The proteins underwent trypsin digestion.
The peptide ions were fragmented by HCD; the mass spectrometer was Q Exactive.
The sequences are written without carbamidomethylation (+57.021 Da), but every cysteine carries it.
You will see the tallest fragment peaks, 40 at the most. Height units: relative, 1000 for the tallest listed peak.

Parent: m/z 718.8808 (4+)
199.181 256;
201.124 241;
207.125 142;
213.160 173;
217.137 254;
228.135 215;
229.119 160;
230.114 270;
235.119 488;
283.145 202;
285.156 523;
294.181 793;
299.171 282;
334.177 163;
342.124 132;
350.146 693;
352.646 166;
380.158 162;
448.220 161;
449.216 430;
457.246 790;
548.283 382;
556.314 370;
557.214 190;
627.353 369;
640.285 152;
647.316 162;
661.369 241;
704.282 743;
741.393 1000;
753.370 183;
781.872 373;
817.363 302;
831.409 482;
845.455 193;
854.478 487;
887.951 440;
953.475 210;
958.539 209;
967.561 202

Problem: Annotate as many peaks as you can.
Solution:
294.181 y2
457.246 y3
556.314 y4
627.353 y5
741.393 y6
854.478 y7
967.561 y8
342.124 b3
557.214 b5
704.282 b6
352.646 b6 2+
817.363 b7
781.872 b14 2+
831.409 b15 2+
887.951 b16 2+
953.475 b17 2+
640.285 b6-CH4SO
753.370 b7-CH4SO
201.124 internal SI
207.125 internal PH-CO
213.160 internal VL
228.135 internal IN
235.119 internal PH
285.156 internal NAV
299.171 internal INA
334.177 internal AVY
350.146 internal PHD
448.220 internal NAVY
449.216 internal PHDV
548.283 internal PHDVV
647.316 internal PSIPHD
661.369 internal PHDVVL

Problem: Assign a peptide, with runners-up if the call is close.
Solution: GHM[+15.9949]TNFLPSIPHDVVLMLINAVYFK
Est. probability: 0.99

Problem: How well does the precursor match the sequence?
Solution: Theory gives m/z 718.8777; the error is then +4.4 ppm.

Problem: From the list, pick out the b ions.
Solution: b3, b5, b6, b7, b14, b15, b16 and b17.

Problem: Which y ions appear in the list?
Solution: y2, y3, y4, y5, y6, y7 and y8.

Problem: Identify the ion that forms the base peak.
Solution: mz=741.393; ion=y6; description=the last 6 residues (NAVYFK), charge 1+